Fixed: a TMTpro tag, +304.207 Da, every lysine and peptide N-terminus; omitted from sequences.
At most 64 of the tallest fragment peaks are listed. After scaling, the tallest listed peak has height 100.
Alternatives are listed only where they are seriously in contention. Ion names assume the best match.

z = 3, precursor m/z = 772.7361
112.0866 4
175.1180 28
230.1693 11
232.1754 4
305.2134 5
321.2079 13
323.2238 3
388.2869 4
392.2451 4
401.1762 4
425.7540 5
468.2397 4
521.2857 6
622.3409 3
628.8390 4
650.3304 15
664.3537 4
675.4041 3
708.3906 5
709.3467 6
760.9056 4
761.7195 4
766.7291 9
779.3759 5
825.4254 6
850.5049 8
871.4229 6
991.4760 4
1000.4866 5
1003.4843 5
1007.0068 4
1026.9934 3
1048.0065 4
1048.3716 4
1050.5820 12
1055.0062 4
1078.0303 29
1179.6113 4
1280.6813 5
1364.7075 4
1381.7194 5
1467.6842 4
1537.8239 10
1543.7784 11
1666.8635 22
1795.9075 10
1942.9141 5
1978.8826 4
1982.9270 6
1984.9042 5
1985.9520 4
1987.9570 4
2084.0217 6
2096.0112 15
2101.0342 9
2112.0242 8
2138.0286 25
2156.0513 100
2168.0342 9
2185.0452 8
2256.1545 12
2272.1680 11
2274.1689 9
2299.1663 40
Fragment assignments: 112.0866: imm(R-NH3) | 175.1180: y1 | 305.2134: tag ion | 392.2451: b1 | 401.1762: y3-NH3 | 425.7540: y4^2 | 468.2397: b5^2 | 521.2857: b2 | 622.3409: a3 | 650.3304: b3 | 760.9056: y10-NH3^2 | 766.7291: parent-H2O^3 | 779.3759: b4 | 825.4254: y11-NH3^2 | 850.5049: y4 | 1007.0068: b12^2 | 1050.5820: y6 | 1179.6113: y7 | 1280.6813: y8 | 1364.7075: y9-NH3 | 1381.7194: y9 | 1537.8239: y10 | 1666.8635: y11 | 1795.9075: y12
Matches:
* SEEERTTEAEKNER (0.99)
Mass error: +0.6 ppm | Backbone bonds with an ion: 11 of 13 | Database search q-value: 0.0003 | Protein: Moesin (Msn, P26041) | Protein positions: 504-517 | Species: Mus musculus | Precursor neutral mass: 2315.186 Da | Order taken from the database: A9-E10, K11-N12

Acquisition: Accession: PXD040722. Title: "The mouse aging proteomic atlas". Species sampled: Mus musculus. Recorded for this sample: strain: C57BL/6J; genotype: wild type; mixed in run: ages 6, 15, 24 and 30 months. Proteolytic enzyme: trypsin. Data acquired on Orbitrap Fusion Lumos.